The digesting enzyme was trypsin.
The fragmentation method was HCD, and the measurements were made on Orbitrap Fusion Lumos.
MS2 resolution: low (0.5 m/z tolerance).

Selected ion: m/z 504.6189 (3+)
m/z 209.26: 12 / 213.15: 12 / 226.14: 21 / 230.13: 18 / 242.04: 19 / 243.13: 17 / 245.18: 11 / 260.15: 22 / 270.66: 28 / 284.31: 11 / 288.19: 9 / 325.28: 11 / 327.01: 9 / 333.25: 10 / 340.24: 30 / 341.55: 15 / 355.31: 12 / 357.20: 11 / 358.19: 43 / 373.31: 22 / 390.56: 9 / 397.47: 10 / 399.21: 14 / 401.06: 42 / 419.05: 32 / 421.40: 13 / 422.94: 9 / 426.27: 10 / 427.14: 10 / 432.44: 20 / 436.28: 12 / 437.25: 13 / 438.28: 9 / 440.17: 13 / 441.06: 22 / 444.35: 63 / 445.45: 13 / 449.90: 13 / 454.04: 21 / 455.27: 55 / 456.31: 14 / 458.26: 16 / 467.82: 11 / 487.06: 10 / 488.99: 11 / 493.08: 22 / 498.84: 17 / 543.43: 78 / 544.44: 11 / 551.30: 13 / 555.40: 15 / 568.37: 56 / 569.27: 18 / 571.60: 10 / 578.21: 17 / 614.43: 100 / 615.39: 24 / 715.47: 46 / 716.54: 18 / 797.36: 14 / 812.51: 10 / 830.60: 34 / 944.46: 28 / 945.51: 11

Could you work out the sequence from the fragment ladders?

A precursor at m/z 504.6189 with charge 3+ means a neutral mass of 1510.835 Da.

y series from the C-terminal end, starting value H2O + H+ (19.018):
y2 260.15: +241.13 = possibly K/Q + L/I
y3 373.31: +113.16 = L/I
y4 444.35: +71.04 = A
y5 543.43: +99.08 = V
y6 614.43: +71.00 = A
y7 715.47: +101.04 = T
y8 830.60: +115.13 = D
MH+ minus the last y ion: 681.24 = an unassigned stretch

b series read N-terminus first; origin at a proton (1.007):
b ion 358.19: +357.18 = an unassigned stretch
b ion 455.27: +97.08 = P
b ion 568.37: +113.10 = L/I
b ion 797.36: +228.99 = possibly D + N, or K/Q + T

Given the precursor mass, the b ion at 568.37 and the y ion at 830.60 break bonds that are 113.88 apart: N

Reading, N- to C-terminus: {357.18}PLNDTAVAL{241.13} (unresolved stretches are given as masses). Each L may be isoleucine.

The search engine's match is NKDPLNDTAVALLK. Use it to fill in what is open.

357.18: NKD, 357.165 by calculation
241.13: LK, 241.179 by calculation
Whole peptide: calculated 1510.836 Da, measured 1510.835.

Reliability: high, 99%
Assigned peaks: y6 = 614.43; y5 = 543.43; y4 = 444.35; b5 = 568.37; b4 = 455.27; y7 = 715.47; b3 = 358.19; y8 = 830.60; b3-H2O = 340.24; y6 isotope = 615.39; y2 = 260.15; y3 = 373.31; b2-NH3 = 226.14; b5 isotope = 569.27; y7 isotope = 716.54; p-H2O^3+ = 498.84; b4 isotope = 456.31; b7^2+ = 399.21; b7 = 797.36; y4 isotope = 445.45; b4-H2O = 437.25; b5-NH3 = 551.30; b8^2+ = 449.90; y3-H2O = 355.31; y5 isotope = 544.44